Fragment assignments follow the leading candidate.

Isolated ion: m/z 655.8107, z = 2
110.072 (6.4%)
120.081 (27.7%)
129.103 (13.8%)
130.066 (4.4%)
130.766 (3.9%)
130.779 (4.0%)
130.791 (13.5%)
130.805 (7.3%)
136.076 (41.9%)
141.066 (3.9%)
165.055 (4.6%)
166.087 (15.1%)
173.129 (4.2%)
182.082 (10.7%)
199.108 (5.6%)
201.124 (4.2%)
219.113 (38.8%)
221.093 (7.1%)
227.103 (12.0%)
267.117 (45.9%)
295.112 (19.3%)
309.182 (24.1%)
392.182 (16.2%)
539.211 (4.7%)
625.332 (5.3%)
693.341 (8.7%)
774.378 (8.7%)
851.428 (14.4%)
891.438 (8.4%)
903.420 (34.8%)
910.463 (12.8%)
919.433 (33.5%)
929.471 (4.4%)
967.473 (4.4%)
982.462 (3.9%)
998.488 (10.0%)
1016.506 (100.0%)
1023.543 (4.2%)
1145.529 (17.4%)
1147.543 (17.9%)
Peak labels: 166.087 (y1), 392.182 (y3), 774.378 (y6), 903.420 (y7), 1147.543 (y9), 295.112 (b2), 693.341 (b5), 919.433 (b7), 1145.529 (b9), 267.117 (a2), 891.438 (a7), 199.108 (PE-CO internal), 227.103 (PE internal), 120.081 (immonium F), 136.076 (immonium Y)
Proposed peptides:
#1 YMIERPEPEF, 99%
PTMs: none | Calculated mass: 1309.6013 Da | Mass error: +4.2 ppm | Bond coverage: 7 of 9 | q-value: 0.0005 | Neutral mass: 1309.607 Da | Order not fixed by the main ion series: P6-E7, P8-E9

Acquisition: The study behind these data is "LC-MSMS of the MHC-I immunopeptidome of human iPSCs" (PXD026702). The sample was taken from Homo sapiens. Protease: none. The instrument used was Q Exactive HF.